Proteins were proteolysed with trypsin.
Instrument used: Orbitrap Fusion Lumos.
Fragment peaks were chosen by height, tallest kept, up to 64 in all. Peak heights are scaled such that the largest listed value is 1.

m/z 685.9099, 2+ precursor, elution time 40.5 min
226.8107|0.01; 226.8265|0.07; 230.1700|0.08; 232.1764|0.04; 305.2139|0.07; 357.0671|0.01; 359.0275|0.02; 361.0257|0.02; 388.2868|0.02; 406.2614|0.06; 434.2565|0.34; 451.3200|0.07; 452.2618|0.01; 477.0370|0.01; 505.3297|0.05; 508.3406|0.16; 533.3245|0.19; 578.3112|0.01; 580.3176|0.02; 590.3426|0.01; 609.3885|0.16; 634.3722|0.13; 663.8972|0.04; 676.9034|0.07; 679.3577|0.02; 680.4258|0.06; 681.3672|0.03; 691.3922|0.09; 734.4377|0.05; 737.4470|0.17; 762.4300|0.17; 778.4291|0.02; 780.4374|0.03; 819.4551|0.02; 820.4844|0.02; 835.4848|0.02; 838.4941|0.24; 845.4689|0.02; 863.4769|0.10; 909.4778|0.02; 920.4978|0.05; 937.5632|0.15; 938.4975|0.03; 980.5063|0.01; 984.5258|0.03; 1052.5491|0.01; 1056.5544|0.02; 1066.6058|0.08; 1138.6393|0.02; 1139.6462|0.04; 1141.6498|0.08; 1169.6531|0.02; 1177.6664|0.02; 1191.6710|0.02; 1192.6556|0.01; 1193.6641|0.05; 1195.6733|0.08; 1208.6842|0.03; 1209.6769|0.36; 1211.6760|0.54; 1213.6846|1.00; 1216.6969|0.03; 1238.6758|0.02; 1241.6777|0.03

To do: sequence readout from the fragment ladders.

The 2+ precursor at m/z 685.9099 corresponds to a neutral mass of 1369.805 Da.

y fragments, read from the C-terminus, starting with one water and one proton (19.018):
y1 451.3200: +432.3022 = K(+304.21)
y2 508.3406: +57.0206 = G
y3 609.3885: +101.0479 = T
y4 680.4258: +71.0373 = A
y5 737.4470: +57.0212 = G
y6 838.4941: +101.0471 = T
y7 937.5632: +99.0691 = V
Remaining mass between the last y ion and MH+: 433.25 = E with the terminal +304.21

b series | from N-terminus | start H+ (1.007):
b1 434.2565: +433.2492 = E with the terminal +304.21
b2 533.3245: +99.0680 = V
b3 634.3722: +101.0477 = T
b4 691.3922: +57.0200 = G
b5 762.4300: +71.0378 = A
b6 863.4769: +101.0469 = T
b7 920.4978: +57.0209 = G
MH+ - H2O - last b ion: 432.30 = K(+304.21)

The match is (+304.21)-EVTGATGK(+304.21) (calculated mass 1369.806 Da).

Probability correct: 0.99
Marked peaks: 451.32 (y1), 508.34 (y2), 609.39 (y3), 680.43 (y4), 737.45 (y5), 838.49 (y6), 937.56 (y7), 434.26 (b1), 533.32 (b2), 634.37 (b3), 691.39 (b4), 762.43 (b5), 863.48 (b6), 920.50 (b7), 820.48 (y6-H2O), 845.47 (b6-H2O), 406.26 (a1), 505.33 (a2), 734.44 (a5), 835.48 (a6), 676.90 (precursor-H2O++), 305.21 (cleaved tag)